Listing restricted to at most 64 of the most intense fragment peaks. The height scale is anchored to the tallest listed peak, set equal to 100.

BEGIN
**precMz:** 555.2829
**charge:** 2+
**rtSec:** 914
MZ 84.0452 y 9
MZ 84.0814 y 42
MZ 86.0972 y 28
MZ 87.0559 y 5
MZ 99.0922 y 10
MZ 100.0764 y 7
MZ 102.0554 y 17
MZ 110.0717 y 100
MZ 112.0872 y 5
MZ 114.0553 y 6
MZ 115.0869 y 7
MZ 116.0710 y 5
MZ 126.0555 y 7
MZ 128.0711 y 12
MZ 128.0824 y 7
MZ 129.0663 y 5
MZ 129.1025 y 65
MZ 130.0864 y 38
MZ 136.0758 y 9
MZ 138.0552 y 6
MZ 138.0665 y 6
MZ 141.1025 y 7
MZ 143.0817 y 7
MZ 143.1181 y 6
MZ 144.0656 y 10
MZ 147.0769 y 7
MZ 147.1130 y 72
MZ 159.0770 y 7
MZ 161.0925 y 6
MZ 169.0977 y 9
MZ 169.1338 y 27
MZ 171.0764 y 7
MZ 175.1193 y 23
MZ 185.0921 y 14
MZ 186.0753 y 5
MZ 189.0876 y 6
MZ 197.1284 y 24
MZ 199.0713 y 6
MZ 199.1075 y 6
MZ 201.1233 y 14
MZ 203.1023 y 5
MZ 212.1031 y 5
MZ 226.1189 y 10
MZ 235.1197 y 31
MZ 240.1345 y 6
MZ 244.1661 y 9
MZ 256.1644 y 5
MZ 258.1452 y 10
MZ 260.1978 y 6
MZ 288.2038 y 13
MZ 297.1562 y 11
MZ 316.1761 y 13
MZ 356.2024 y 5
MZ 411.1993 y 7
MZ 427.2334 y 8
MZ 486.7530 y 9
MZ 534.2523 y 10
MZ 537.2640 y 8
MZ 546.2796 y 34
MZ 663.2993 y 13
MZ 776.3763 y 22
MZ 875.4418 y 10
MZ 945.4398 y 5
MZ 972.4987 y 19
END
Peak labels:
- 84.0452: imm. E-H2O
- 84.0814: imm. K-NH3
- 86.0972: imm. L/I
- 87.0559: imm. N
- 102.0554: imm. E
- 110.0717: imm. H
- 129.1025: y1-H2O
- 130.0864: y1-NH3
- 147.1130: y1
- 169.1338: internal-PV-CO
- 197.1284: internal-PV
- 235.1197: b2
- 258.1452: y2-H2O
- 316.1761: b3-H2O
- 486.7530: y9(2+)
- 534.2523: y5
- 546.2796: p-H2O(2+)
- 663.2993: y6
- 776.3763: y7
- 875.4418: y8
- 945.4398: b9-H2O
- 972.4987: y9
Likeliest peptide: HPVIEGNSEK
Confidence: almost certain
Mods: none; Formula: C47H76N14O17; Calculated monoisotopic mass: 1108.5513 Da; Protein match: DNA mismatch repair proteins mutS family domain-containing protein (msh-2, Q9TXR4); Observed mass: 1108.551 Da; Residues whose order the peaks leave open: G6-E9

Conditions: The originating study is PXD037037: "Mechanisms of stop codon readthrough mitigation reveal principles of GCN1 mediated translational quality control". The study covers Caenorhabditis elegans and Homo sapiens. The protease used was trypsin. Spectra were acquired by HCD fragmentation; the instrument was Q Exactive HF.